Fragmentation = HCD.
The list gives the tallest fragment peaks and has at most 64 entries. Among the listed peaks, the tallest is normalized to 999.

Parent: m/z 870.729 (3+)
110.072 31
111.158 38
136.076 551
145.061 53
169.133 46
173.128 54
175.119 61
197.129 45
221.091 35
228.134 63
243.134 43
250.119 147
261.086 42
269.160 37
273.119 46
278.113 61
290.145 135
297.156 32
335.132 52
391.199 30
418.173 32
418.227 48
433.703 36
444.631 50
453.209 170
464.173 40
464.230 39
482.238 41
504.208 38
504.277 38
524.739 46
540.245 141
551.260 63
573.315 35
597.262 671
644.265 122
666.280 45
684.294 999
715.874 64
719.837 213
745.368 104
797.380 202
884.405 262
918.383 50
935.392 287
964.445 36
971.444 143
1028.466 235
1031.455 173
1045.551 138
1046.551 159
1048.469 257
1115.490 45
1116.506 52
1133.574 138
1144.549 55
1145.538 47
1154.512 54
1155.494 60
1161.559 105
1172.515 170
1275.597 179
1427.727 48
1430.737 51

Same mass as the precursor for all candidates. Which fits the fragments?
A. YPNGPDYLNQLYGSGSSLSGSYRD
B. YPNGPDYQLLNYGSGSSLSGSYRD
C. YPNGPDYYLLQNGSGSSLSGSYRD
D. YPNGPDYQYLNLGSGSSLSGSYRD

Which one? B, YPNGPDYQLLNYGSGSSLSGSYRD.

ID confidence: 0.95
Peaks accounted for:
136.076	Y immonium
145.061	internal-GS
221.091	internal-YG
228.134	internal-LN
250.119	internal-NY-CO
273.119	y2-NH3
278.113	internal-NY
290.145	y2
335.132	internal-NYG
391.199	internal-LNY
433.703	y8-H2O^2+
453.209	y3
504.208	internal-PDYQ
504.277	internal-LLNY
540.245	y4
597.262	y5
644.265	b6
666.280	y6-H2O
684.294	y6
797.380	y7
884.405	y8
935.392	b8
971.444	y9
1028.466	y10
1031.455	b9-NH3
1048.469	b9
1115.490	y11
1144.549	b10-NH3
1154.512	y12-H2O
1155.494	y12-NH3
1161.559	b10
1172.515	y12
1275.597	b11